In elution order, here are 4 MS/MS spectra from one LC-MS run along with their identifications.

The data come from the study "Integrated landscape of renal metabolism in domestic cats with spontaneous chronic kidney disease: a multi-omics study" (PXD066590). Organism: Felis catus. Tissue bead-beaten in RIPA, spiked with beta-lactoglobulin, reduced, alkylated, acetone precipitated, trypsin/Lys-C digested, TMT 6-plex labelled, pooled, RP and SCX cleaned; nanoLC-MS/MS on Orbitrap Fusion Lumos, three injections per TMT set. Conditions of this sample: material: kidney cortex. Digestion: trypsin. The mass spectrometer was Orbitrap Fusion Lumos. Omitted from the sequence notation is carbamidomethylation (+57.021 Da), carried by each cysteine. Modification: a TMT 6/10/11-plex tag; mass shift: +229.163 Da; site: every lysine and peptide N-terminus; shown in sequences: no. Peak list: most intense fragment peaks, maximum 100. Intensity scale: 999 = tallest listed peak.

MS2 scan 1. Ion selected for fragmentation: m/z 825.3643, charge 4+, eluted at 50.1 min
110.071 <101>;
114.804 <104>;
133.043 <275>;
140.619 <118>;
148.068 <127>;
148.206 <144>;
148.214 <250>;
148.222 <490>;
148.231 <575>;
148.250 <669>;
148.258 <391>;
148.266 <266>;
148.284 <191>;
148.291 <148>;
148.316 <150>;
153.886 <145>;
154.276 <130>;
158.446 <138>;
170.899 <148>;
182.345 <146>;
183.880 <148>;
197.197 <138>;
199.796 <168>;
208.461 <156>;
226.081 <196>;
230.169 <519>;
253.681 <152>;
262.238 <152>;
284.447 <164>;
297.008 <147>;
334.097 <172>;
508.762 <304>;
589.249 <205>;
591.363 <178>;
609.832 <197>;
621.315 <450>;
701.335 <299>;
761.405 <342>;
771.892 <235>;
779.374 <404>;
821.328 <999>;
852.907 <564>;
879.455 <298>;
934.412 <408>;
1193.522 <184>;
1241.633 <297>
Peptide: NSCDDINECEQFGVCPQHCQNTK (confidence 90%)
Mods: only the fixed ones
Fragment assignments: 110.071 (H immonium) | 133.043 (C(cam) immonium) | 230.169 (intact tag) | 508.762 (y6++) | 591.363 (y3) | 621.315 (y8++) | 701.335 (y9++) | 779.374 (y11++) | 821.328 (b5) | 852.907 (y12++) | 879.455 (y5) | 934.412 (b6) | 1241.633 (y8)

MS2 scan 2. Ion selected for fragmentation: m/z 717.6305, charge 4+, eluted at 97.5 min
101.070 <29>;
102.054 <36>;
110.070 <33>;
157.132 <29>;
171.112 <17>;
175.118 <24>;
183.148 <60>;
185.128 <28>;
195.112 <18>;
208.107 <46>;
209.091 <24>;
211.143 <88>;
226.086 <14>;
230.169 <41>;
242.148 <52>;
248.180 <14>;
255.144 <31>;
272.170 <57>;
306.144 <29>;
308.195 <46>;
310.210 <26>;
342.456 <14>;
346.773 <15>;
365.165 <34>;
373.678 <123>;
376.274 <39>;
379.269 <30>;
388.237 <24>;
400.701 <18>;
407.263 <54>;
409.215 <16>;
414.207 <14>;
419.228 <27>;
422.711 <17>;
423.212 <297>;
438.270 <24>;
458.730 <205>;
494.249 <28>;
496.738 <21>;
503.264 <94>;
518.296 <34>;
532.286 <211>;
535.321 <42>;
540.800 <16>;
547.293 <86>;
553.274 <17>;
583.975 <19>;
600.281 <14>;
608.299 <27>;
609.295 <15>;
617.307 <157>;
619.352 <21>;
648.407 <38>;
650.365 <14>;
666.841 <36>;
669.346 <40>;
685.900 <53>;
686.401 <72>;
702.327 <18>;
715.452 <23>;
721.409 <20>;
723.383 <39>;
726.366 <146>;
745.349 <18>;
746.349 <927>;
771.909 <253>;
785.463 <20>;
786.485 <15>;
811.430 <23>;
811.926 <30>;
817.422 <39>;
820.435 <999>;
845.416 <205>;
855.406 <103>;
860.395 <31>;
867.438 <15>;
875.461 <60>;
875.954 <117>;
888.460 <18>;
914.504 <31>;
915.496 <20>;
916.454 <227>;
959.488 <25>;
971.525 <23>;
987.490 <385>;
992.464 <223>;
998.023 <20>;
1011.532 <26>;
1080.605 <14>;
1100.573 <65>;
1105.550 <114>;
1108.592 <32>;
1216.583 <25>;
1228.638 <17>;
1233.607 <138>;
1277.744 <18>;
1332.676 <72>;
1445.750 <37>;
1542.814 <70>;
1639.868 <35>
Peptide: GTDNEVAALQPPLVQLHEGHPYPR (confidence 99%)
Mods: only the fixed ones
Fragment assignments: 101.070 (Q immonium) | 102.054 (E immonium) | 110.070 (H immonium) | 157.132 (int. AL-CO) | 171.112 (int. VA) | 175.118 (y1) | 183.148 (int. PL-CO) | 185.128 (int. AL) | 195.112 (int. PP) | 211.143 (int. PL) | 230.169 (intact tag) | 242.148 (int. LQ) | 255.144 (y2-NH3) | 272.170 (y2) | 308.195 (int. PPL) | 310.210 (int. PLV) | 388.237 (b2) | 407.263 (int. PPLV) | 438.270 (int. PLVQ) | 496.738 (y8++) | 503.264 (b3) | 532.286 (y4) | 535.321 (int. PPLVQ) | 547.293 (y14+++) | 553.274 (y9++) | 600.281 (b4-NH3) | 608.299 (y10-H2O++) | 617.307 (b4) | 648.407 (int. PPLVQL) | 666.841 (y11++) | 669.346 (y5) | 723.383 (y12++) | 726.366 (y6) | 746.349 (b5) | 771.909 (y13++) | 811.430 (y14-H2O++) | 811.926 (y14-NH3++) | 817.422 (a6) | 820.435 (y14++) | 845.416 (b6) | 855.406 (y7) | 875.461 (y15-H2O++) | 875.954 (y15-NH3++) | 888.460 (a7) | 916.454 (b7) | 987.490 (b8) | 992.464 (y8) | 1100.573 (b9) | 1105.550 (y9) | 1216.583 (y10-NH3) | 1228.638 (b10) | 1233.607 (y10) | 1332.676 (y11) | 1445.750 (y12) | 1542.814 (y13) | 1639.868 (y14)

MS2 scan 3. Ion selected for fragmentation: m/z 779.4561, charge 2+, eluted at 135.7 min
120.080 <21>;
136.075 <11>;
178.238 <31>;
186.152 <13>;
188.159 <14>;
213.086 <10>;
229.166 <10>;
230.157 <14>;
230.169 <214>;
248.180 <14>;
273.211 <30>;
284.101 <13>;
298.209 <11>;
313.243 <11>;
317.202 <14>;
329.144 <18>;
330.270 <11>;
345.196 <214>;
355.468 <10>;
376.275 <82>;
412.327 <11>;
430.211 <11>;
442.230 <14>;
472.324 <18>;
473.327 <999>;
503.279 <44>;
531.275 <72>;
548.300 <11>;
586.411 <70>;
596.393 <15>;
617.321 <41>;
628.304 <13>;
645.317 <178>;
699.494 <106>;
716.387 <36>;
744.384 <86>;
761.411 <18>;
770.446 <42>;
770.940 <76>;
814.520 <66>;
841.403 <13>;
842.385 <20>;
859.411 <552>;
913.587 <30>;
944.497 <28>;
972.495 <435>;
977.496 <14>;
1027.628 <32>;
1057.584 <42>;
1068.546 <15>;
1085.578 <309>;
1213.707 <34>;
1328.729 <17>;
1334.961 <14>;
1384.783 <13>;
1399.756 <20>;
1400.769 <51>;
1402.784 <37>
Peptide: DWNVDLIPK (confidence 99%)
Mods: only the fixed ones
Fragment assignments: 230.169 (intact tag) | 317.202 (a1) | 329.144 (int. NVD) | 345.196 (b1) | 376.275 (y1) | 442.230 (int. NVDL) | 473.327 (y2) | 503.279 (a2) | 531.275 (b2) | 586.411 (y3) | 617.321 (a3) | 645.317 (b3) | 699.494 (y4) | 716.387 (a4) | 744.384 (b4) | 770.446 (p-H2O++) | 770.940 (p-NH3++) | 814.520 (y5) | 841.403 (b5-H2O) | 842.385 (b5-NH3) | 859.411 (b5) | 913.587 (y6) | 944.497 (a6) | 972.495 (b6) | 1027.628 (y7) | 1057.584 (a7) | 1068.546 (b7-NH3) | 1085.578 (b7) | 1213.707 (y8)

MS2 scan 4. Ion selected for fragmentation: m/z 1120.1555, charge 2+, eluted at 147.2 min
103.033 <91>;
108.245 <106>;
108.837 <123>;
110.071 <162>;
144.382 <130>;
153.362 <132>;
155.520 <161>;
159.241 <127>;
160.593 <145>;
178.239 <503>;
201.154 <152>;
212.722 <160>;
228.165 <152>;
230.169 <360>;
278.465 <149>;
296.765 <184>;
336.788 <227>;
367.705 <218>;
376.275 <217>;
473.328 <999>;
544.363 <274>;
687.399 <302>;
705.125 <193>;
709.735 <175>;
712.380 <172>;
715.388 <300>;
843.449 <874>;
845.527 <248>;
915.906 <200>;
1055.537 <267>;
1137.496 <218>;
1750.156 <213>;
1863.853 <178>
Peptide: GNSGGIQPDLLISLTAPK (confidence 90%)
Mods: only the fixed ones
Fragment assignments: 230.169 (intact tag) | 376.275 (y1) | 473.328 (y2) | 544.363 (y3) | 687.399 (a6) | 715.388 (b6) | 843.449 (b7) | 845.527 (y6) | 1055.537 (b9)